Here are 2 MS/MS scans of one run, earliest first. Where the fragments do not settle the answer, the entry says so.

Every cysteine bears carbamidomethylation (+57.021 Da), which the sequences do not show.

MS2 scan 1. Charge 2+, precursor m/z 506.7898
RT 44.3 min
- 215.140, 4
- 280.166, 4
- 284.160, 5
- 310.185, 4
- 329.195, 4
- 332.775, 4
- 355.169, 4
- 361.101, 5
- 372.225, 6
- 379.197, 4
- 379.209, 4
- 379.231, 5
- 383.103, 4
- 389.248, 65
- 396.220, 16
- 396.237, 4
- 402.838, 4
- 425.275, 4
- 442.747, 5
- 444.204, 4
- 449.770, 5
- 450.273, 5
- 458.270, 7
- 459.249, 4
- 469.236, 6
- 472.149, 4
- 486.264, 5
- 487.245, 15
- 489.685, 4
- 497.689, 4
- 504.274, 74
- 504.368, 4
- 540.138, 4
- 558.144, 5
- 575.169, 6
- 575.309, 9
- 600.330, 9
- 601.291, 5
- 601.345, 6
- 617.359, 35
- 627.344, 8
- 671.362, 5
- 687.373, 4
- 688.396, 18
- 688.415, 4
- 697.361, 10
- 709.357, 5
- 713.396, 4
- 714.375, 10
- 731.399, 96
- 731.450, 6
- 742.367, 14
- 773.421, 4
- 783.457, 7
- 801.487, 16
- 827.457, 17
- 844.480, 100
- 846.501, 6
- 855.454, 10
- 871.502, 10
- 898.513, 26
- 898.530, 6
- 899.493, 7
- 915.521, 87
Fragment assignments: 389.248 -> y3, 504.274 -> y4, 617.359 -> y5, 731.399 -> y6, 844.480 -> y7, 915.521 -> y8, 458.270 -> y8++, 396.220 -> b4, 372.225 -> y3-NH3, 486.264 -> y4-H2O, 487.245 -> y4-NH3, 600.330 -> y5-NH3, 713.396 -> y6-H2O, 714.375 -> y6-NH3, 827.457 -> y7-NH3, 379.197 -> b4-NH3, 215.140 -> internal TL, 444.204 -> internal NLDT
Match: PALNLDTLR (99%)
Mods: none | Monoisotopic mass: 1011.5713 Da | Explained intensity: 65%

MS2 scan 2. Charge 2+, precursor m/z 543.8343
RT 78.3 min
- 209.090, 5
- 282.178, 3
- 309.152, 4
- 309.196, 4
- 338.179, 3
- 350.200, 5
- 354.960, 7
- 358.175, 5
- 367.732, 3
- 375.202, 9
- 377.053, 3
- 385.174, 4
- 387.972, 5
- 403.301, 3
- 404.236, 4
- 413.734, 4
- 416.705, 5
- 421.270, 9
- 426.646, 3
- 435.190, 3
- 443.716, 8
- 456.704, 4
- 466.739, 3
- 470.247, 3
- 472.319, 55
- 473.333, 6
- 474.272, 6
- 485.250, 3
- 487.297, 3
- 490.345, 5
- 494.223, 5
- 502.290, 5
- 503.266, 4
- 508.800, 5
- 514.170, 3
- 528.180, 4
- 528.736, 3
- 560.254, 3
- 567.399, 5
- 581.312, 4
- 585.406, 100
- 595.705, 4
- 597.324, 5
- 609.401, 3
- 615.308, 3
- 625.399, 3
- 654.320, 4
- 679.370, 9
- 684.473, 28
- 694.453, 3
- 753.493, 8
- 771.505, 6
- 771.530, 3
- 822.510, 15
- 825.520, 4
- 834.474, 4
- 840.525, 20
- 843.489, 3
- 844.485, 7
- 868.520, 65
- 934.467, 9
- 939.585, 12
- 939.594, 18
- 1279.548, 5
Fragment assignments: 472.319 -> y4, 585.406 -> y5, 684.473 -> y6, 771.505 -> y7, 840.525 -> y8, 939.594 -> y9, 753.493 -> y7-H2O, 822.510 -> y8-H2O
Match: FVS(-18.01)SVIALLR (70%) or FVSS(-18.01)VIALLR (20%)
These differ only in where the modification sits.

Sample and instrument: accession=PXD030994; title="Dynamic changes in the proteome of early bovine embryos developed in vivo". Sample species: Bos taurus. Sample details: strain: Holstein (donor dams); material: pooled embryos; setting: developed in vivo; time: blastocyst. Digestion was done with trypsin. Measured on timsTOF Pro.